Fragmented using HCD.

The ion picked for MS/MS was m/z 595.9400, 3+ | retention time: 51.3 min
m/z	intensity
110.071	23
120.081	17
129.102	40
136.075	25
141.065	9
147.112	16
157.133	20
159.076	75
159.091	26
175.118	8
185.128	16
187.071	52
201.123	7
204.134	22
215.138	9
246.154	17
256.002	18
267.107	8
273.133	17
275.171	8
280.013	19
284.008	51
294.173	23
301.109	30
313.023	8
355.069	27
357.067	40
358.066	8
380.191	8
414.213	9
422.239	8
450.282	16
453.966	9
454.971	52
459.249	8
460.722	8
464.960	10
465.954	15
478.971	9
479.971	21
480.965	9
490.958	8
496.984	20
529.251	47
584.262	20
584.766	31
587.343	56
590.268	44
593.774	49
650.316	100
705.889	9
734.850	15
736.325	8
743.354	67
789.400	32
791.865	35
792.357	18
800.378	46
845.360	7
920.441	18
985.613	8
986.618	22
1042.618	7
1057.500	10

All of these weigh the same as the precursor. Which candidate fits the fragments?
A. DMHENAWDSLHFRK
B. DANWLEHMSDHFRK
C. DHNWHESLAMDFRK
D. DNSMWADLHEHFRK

Candidate B: DANWLEHMSDHFRK. Matching b and y ions: 4 for A, 15 for B, 2 for C and 4 for D.

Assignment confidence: 0.99
Fragment annotation: 147.11 -> y1; 450.28 -> y3; 587.34 -> y4; 294.17 -> y4^2; 789.40 -> y6; 920.44 -> y7; 460.72 -> y7^2; 1057.50 -> y8; 529.25 -> y8^2; 593.77 -> y9^2; 650.32 -> y10^2; 743.35 -> y11^2; 800.38 -> y12^2; 187.07 -> b2; 301.11 -> b3; 129.10 -> y1-H2O; 584.77 -> y9-H2O^2; 734.85 -> y11-NH3^2; 791.87 -> y12-NH3^2; 159.08 -> a2; 590.27 -> parent-NH3^3; 267.11 -> int(EH); 380.19 -> int(LEH); 414.21 -> int(NWL); 110.07 -> imm(H); 120.08 -> imm(F); 159.09 -> imm(W)